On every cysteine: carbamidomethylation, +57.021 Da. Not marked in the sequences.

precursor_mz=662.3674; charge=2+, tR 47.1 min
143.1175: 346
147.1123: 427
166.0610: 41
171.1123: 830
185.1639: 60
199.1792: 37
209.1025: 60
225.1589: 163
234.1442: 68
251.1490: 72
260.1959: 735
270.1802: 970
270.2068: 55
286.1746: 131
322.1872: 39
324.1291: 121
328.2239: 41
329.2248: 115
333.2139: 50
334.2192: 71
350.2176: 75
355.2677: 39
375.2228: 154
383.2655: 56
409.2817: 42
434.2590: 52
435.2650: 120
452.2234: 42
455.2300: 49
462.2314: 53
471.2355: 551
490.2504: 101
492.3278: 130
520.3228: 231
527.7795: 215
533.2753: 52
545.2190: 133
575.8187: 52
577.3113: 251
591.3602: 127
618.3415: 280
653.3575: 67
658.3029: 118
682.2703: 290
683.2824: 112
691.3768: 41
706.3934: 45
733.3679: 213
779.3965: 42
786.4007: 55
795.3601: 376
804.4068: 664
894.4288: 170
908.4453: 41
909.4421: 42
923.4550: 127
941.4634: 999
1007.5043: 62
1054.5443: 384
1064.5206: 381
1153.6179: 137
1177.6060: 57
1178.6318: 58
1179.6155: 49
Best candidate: AVVIHADKDDLK
Estimated confidence: 99%
Neutral mass: 1322.720 Da
Peak assignments: 941.4634 y8+ | 270.1802 b3+ | 171.1123 b2+ | 260.1959 y2+ | 804.4068 y7+ | 471.2355 y8++ | 147.1123 y1+ | 1054.5443 y9+ | 143.1175 a2+ | 618.3415 y5+ | 577.3113 y10++ | 520.3228 b5+ | 527.7795 y9++ | 733.3679 y6+ | 375.2228 y3+ | 1153.6179 y10+ | 492.3278 a5+ | 591.3602 b6+ | 923.4550 y8-H2O+ | 324.1291 int(HAD) | 490.2504 y4+ | 350.2176 int(VIH) | 251.1490 int(IH) | 653.3575 parent-H2O++ | 209.1025 int(HA) | 1177.6060 b11+ | 383.2655 b4+ | 786.4007 y7-H2O+ | 462.2314 y8-H2O++ | 706.3934 b7+ | 452.2234 int(HADK) | 355.2677 a4+ | 322.1872 int(IHA)

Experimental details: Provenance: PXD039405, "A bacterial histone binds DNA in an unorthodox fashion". Sample conditions: organism: Bdellovibrio bacteriovorus; material: cells; extract: whole cell extract; method: Q Exactive, HCD, 120 min gradient. Proteins were subjected to digestion with trypsin. Fragmentation by HCD.